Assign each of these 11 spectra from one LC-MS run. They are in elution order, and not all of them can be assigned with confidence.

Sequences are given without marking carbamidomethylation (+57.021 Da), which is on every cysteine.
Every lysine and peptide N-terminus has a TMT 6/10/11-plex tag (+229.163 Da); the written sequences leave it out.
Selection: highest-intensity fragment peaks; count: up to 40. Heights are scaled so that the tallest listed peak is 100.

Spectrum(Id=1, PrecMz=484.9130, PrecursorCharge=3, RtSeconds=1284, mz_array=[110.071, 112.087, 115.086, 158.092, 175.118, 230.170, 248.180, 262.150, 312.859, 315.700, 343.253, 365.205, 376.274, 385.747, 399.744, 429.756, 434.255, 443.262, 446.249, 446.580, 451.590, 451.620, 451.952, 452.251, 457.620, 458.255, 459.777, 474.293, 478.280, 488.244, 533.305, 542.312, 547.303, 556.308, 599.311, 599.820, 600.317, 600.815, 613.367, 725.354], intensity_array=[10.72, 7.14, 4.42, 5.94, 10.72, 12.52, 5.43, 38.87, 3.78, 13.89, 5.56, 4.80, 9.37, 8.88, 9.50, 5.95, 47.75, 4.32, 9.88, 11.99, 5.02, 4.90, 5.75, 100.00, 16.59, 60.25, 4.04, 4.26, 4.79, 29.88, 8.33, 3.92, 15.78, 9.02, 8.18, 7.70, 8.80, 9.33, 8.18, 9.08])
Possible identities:
  LMRPAS[+79.9663]PESR: almost certain, 99%
Cleavages seen: 7 of 9; Neutral mass: 1451.717 Da
Explained peaks:
* 452.251 = parent-H3PO4^3
* 434.255 = b6-H3PO4^2
* 262.150 = y2
* 488.244 = y4
* 547.303 = b8-H3PO4^2
* 315.700 = b3^2
* 230.170 = cleaved tag
* 175.118 = y1
* 399.744 = b5^2
* 725.354 = y7-H3PO4
* 613.367 = b3-NH3
* 112.087 = imm R-NH3
* 158.092 = y1-NH3
* 343.253 = b1
* 474.293 = b2

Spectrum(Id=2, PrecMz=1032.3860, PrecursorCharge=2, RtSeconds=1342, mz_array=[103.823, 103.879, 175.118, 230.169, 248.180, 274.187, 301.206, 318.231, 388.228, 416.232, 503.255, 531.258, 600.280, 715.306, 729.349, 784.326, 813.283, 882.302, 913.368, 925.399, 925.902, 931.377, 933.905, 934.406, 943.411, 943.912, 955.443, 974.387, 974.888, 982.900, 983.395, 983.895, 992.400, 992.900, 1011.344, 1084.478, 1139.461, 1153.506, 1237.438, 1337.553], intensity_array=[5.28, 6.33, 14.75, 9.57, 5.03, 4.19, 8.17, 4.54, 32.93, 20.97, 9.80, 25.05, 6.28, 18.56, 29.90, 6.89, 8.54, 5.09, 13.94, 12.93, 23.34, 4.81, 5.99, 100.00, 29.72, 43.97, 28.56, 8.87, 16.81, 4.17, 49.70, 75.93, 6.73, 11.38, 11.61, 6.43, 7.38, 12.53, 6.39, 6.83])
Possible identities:
  ADDS[+79.9663]DS[+79.9663]EPEPEDNVR: almost certain, 99%
Cleavages seen: 11 of 14; Neutral mass: 2062.757 Da
Explained peaks:
* 983.895 = parent-H3PO4^2 isotope
* 983.395 = parent-H3PO4^2
* 388.228 = y3
* 729.349 = y6
* 955.443 = y8
* 531.258 = b3
* 416.232 = b2
* 715.306 = b5-H3PO4
* 175.118 = y1
* 1153.506 = y10-H3PO4
* 1011.344 = b7-H3PO4
* 503.255 = y4
* 230.169 = cleaved tag
* 813.283 = b5
* 301.206 = b1
* 1084.478 = y9
* 1237.438 = b9-H3PO4
* 600.280 = b4-H3PO4
* 274.187 = y2

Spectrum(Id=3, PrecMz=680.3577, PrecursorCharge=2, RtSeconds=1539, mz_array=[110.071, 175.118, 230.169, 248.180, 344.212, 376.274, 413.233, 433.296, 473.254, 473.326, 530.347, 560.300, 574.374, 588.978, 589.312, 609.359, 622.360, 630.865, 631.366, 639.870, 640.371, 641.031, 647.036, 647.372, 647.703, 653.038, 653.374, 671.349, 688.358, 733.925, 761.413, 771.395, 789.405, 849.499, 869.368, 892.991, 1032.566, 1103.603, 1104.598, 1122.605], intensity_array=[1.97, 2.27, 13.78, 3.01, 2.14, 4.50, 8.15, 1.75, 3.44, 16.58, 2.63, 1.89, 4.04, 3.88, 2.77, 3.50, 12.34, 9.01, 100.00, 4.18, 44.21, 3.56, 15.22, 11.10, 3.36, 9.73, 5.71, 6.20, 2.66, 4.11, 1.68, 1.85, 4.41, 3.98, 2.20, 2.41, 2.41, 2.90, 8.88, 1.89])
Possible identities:
  GGS[+79.9663]FQTPK: almost certain, 99%
Cleavages seen: 5 of 7; Neutral mass: 1358.701 Da
Explained peaks:
* 631.366 = parent-H3PO4^2
* 473.326 = y2
* 230.169 = cleaved tag
* 413.233 = b3-H3PO4
* 671.349 = parent-H2O^2
* 376.274 = y1
* 789.405 = b6-H3PO4
* 574.374 = y3
* 849.499 = y5
* 688.358 = b5-H3PO4
* 869.368 = b6-H2O
* 344.212 = b2
* 560.300 = b4-H3PO4

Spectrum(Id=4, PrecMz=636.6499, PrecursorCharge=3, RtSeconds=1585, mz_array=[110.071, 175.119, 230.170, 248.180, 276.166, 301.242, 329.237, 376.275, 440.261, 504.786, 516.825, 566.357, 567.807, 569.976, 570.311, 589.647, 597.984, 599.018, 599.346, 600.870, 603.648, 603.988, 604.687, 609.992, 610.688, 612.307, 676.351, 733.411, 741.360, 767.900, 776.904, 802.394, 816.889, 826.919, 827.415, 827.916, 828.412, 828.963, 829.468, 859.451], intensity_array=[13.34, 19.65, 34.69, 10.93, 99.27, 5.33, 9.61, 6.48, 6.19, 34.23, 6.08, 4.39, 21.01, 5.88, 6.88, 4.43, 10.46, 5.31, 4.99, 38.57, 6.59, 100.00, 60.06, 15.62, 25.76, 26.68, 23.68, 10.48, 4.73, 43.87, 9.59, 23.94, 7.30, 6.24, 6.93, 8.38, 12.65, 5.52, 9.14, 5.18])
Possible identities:
  VMTDGS[+79.9663]PYKDTR: highly likely, 90%
Cleavages seen: 5 of 11; Neutral mass: 1906.928 Da
Explained peaks:
* 603.988 = parent-H3PO4^3
* 276.166 = y2
* 767.900 = b10-H3PO4^2
* 230.170 = cleaved tag
* 504.786 = y6^2
* 802.394 = b6-H3PO4
* 676.351 = b4
* 567.807 = y8-H3PO4^2
* 175.119 = y1
* 733.411 = internal-PYKD
* 329.237 = b1
* 816.889 = b10^2
* 301.242 = a1
* 741.360 = y11-H3PO4^2

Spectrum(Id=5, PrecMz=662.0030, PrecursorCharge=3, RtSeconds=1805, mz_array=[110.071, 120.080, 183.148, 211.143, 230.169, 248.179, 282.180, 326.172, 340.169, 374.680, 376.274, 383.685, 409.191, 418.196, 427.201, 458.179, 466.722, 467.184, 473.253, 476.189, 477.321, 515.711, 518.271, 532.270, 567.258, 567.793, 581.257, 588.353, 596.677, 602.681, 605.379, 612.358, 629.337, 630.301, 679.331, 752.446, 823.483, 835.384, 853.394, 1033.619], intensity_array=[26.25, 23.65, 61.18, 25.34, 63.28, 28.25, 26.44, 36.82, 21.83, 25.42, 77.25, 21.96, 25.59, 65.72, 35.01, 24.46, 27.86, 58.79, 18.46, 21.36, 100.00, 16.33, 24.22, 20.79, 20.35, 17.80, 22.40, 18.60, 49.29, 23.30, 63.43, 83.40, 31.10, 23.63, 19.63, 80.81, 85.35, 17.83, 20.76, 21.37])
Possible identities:
  QDS[+79.9663]HSSPIAFQTK: highly likely, 95%
Cleavages seen: 7 of 12; Neutral mass: 1982.987 Da
Explained peaks:
* 477.321 = y2
* 823.483 = y5
* 752.446 = y4
* 376.274 = y1
* 605.379 = y3
* 230.169 = cleaved tag
* 183.148 = internal-PI-CO
* 467.184 = b6-H2O^2
* 427.201 = b6-H3PO4^2
* 629.337 = parent-H3PO4^3
* 282.180 = internal-PIA
* 110.071 = imm H
* 211.143 = internal-PI
* 120.080 = imm F
* 581.257 = b8^2
* 383.685 = b5-H3PO4^2
* 340.169 = b4-H3PO4^2
* 1033.619 = y7
* 476.189 = b6^2
* 532.270 = b8-H3PO4^2
* 853.394 = b6-H3PO4
* 679.331 = b4-H3PO4
* 588.353 = y3-NH3
* 473.253 = b2
* 567.793 = b9-H3PO4^2
* 515.711 = b7-H2O^2

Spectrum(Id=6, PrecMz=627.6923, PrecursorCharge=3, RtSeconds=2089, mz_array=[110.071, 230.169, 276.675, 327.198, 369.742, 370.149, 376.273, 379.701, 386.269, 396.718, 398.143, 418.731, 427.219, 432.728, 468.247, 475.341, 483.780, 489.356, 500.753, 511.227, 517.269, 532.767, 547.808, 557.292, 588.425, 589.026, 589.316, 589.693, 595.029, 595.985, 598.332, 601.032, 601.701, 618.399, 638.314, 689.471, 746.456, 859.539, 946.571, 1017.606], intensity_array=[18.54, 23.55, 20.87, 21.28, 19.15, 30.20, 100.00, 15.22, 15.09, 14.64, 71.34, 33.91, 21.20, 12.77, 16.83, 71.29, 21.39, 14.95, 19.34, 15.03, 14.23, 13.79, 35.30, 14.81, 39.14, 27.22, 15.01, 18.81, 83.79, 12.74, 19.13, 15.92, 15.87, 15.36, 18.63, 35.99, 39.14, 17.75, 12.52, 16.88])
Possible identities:
  RPS[+79.9663]TIAEQTLVK: highly likely, 95%
Cleavages seen: 8 of 11; Neutral mass: 1880.055 Da
Explained peaks:
* 376.273 = y1
* 595.029 = parent-H3PO4^3
* 475.341 = y2
* 588.425 = y3
* 689.471 = y4
* 547.808 = b8-H3PO4^2
* 230.169 = cleaved tag
* 483.780 = b7-H3PO4^2
* 327.198 = b4-H3PO4^2
* 276.675 = b3-H3PO4^2
* 598.332 = b9-H3PO4^2
* 638.314 = b9-H2O^2
* 1017.606 = y7
* 468.247 = b6^2
* 386.269 = b1
* 532.767 = b7^2
* 432.728 = b5^2
* 946.571 = y6

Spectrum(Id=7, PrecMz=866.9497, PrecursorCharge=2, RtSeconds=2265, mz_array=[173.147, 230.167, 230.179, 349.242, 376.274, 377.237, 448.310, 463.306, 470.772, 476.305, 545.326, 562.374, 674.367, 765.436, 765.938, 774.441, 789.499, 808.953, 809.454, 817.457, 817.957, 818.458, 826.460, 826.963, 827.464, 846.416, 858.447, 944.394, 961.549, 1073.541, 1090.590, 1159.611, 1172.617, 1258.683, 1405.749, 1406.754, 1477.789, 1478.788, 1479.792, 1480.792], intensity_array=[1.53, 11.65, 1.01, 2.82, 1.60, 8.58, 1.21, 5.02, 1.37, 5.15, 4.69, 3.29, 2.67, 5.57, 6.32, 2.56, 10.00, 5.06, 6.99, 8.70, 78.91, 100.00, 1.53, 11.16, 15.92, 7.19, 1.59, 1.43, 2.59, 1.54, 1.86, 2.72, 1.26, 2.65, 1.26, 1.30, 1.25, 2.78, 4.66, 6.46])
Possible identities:
  FVS[+79.9663]EGDGGIVKS: almost certain, 99%
Cleavages seen: 7 of 11; Neutral mass: 1731.885 Da
Explained peaks:
* 818.458 = parent-H3PO4^2 isotope
* 817.957 = parent-H3PO4^2
* 230.167 = cleaved tag
* 789.499 = y6
* 377.237 = b1
* 846.416 = b6-H3PO4
* 765.938 = b11-H3PO4^2 isotope
* 765.436 = b11-H3PO4^2
* 476.305 = b2
* 463.306 = y2
* 545.326 = b3-H3PO4
* 562.374 = y3
* 349.242 = a1
* 1159.611 = y10-H3PO4
* 674.367 = b4-H3PO4
* 1258.683 = y11-H3PO4
* 961.549 = y8
* 1090.590 = y9
* 1073.541 = b9-H3PO4
* 944.394 = b6
* 1172.617 = b10-H3PO4
* 448.310 = a2

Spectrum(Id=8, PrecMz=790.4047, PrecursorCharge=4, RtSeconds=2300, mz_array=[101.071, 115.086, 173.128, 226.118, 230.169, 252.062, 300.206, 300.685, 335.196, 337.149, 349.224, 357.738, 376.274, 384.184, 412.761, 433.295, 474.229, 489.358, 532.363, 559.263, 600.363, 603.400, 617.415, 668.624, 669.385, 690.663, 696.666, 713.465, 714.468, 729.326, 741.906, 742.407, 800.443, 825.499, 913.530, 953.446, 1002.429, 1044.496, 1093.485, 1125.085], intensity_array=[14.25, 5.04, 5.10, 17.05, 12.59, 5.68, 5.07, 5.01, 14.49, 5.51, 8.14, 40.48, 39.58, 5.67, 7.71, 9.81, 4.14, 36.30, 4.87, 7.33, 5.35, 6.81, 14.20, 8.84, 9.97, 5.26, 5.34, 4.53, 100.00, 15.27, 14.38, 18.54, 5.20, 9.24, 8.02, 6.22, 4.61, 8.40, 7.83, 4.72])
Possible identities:
  VRDS[+79.9663]PT[+79.9663]TSPTRETADLSLQPQLK: about even, 40%
  VRDS[+79.9663]PTTS[+79.9663]PTRETADLSLQPQLK: less likely, 35%
Localization is not certain.
Neutral mass: 3157.590 Da
Explained peaks, taking the likeliest candidate:
* 714.468 = y4
* 357.738 = y4^2
* 376.274 = y1
* 489.358 = y2
* 226.118 = internal-QP
* 335.196 = b4-H3PO4^2
* 101.071 = imm Q
* 617.415 = y3
* 230.169 = cleaved tag
* 669.385 = b4-H3PO4
* 825.499 = y5-NH3
* 668.624 = b15^3
* 349.224 = y4-NH3^2
* 1093.485 = b17-H2O^2
* 953.446 = b15-H3PO4^2
* 384.184 = b4^2
* 600.363 = b3
* 300.685 = b3^2
* 1002.429 = b15^2
* 474.229 = b6-H3PO4^2

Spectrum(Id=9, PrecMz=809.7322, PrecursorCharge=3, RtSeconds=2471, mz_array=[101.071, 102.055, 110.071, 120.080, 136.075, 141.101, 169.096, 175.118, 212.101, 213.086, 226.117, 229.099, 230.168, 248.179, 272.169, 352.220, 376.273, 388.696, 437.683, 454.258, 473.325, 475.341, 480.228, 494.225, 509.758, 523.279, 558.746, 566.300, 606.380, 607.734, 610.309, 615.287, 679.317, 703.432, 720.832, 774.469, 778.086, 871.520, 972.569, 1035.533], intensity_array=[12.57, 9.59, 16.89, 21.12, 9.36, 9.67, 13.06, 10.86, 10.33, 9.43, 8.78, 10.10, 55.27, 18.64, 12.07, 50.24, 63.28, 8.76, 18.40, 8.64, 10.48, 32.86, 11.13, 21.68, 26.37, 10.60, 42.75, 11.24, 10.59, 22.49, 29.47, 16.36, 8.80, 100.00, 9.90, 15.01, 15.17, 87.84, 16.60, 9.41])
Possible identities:
  SHSS[+79.9663]PS[+79.9663]LELQTPAPMVK: about even, 60%
  SHS[+79.9663]SPS[+79.9663]LELQTPAPMVK: less likely, 30%
Localization is not certain.
Neutral mass: 2426.175 Da
Explained peaks, taking the likeliest candidate:
* 703.432 = y4
* 871.520 = y6
* 376.273 = y1
* 230.168 = cleaved tag
* 352.220 = y4^2
* 558.746 = b8-H3PO4^2
* 475.341 = y2
* 610.309 = b4-H3PO4
* 607.734 = b8^2
* 494.225 = b7-H3PO4^2
* 437.683 = b6-H3PO4^2
* 110.071 = imm H
* 972.569 = y7
* 615.287 = b9-H3PO4^2
* 774.469 = y5
* 169.096 = internal-PA
* 101.071 = imm Q
* 523.279 = b3-H2O
* 606.380 = y3
* 229.099 = internal-PM
* 141.101 = internal-PA-CO
* 102.055 = imm E
* 679.317 = b10-H3PO4^2
* 454.258 = b2

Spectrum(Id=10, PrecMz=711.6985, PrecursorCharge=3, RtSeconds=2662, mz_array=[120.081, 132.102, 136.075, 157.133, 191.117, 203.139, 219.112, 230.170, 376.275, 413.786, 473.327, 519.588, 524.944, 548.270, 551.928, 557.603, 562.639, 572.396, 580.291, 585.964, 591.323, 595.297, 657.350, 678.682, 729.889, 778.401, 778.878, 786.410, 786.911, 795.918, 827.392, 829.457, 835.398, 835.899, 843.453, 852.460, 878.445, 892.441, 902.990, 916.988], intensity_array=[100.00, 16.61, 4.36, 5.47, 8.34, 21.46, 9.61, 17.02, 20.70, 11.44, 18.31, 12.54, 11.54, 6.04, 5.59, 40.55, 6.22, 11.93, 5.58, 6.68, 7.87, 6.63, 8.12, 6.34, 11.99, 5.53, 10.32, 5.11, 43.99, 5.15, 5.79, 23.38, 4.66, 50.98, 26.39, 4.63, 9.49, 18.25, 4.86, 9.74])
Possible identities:
  RKT[+79.9663]EQMEDNLFAL: almost certain, 99%
Cleavages seen: 6 of 12; Neutral mass: 2132.074 Da
Explained peaks:
* 120.081 = imm F
* 835.899 = b9^2
* 786.911 = b9-H3PO4^2
* 843.453 = b10-H3PO4^2
* 203.139 = y2
* 892.441 = b10^2
* 230.170 = cleaved tag
* 132.102 = y1
* 729.889 = b8-H3PO4^2
* 413.786 = b3-H3PO4^2
* 778.878 = b8^2
* 916.988 = b11-H3PO4^2
* 219.112 = internal-FA
* 191.117 = internal-FA-CO
* 591.323 = b5^2
* 827.392 = b9-NH3^2

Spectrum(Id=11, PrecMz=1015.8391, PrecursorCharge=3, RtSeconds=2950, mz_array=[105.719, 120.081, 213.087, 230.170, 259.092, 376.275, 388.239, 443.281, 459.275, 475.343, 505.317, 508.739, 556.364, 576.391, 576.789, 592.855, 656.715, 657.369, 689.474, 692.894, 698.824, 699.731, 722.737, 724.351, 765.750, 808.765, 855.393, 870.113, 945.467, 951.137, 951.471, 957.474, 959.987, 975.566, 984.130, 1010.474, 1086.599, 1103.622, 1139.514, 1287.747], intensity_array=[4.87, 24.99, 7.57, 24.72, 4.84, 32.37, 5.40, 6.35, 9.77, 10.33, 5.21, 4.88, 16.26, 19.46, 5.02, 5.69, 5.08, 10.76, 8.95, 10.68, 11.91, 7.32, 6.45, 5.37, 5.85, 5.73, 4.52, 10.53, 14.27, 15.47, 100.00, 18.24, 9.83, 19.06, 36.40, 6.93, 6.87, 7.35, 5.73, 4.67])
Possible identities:
  NVLTS[+79.9663]GEEEEDFVAIQGNDITVK: more likely than not, 65%
  NVLT[+79.9663]SGEEEEDFVAIQGNDITVK: less likely, 30%
Localization is not certain.
Neutral mass: 3044.495 Da
Explained peaks, taking the likeliest candidate:
* 376.275 = y1
* 120.081 = imm F
* 230.170 = cleaved tag
* 576.391 = y3
* 975.566 = y7
* 556.364 = b3
* 475.343 = y2
* 689.474 = y4
* 1103.622 = y8
* 1010.474 = b7
* 1086.599 = y8-NH3
* 443.281 = b2
* 1139.514 = b8
* 1287.747 = y10

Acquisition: Sample from Danio rerio. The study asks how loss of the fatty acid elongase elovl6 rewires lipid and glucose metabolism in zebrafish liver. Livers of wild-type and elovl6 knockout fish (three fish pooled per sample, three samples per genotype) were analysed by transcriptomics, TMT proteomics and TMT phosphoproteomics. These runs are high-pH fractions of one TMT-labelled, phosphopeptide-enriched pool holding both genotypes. Conditions of this sample: material: liver; extract: IMAC phosphopeptide enrichment; tmt mix: wild type and elovl6 knockout livers. Peptides were generated by digestion with trypsin. MS instrument: Q Exactive Plus | fragmentation: HCD.